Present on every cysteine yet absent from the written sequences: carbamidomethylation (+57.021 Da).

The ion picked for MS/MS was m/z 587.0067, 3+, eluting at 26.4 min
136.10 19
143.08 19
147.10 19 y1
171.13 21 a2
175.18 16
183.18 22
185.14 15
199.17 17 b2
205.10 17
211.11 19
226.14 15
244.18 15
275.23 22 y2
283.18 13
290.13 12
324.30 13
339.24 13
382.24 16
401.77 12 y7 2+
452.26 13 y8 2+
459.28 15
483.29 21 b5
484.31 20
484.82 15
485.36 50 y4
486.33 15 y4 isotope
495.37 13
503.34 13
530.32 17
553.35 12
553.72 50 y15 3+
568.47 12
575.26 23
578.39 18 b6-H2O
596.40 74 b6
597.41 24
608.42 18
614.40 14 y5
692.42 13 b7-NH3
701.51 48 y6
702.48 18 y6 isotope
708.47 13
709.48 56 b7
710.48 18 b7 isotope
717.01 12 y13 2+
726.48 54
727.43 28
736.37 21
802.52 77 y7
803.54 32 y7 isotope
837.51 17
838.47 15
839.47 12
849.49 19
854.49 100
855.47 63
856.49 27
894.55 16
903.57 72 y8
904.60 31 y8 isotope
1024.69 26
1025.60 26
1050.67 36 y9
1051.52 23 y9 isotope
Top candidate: TPQGVIIFTTSEPIKK
Confidence: 99%
Mods: none
Formula: C81H135N19O24
Calculated monoisotopic mass: 1757.9927 Da
Error: +3.1 ppm
Bond coverage: 13 of 15
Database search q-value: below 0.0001
Source protein: Biofilm-associated protein (Nmar_1399, A9A3N3)
Protein positions: 89-104
Organism: Nitrosopumilus maritimus

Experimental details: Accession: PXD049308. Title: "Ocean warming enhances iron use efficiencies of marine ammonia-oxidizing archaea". Taxon: Nitrosopumilus maritimus SCM1. Recorded for this sample: strain: SCM1; material: whole cells; medium: trace metal clean medium with 1 mM ammonia. The protein sample was treated with trypsin for digestion. Instrument for these spectra: Orbitrap Fusion. The fragment scans are low resolution (about ±0.5 m/z).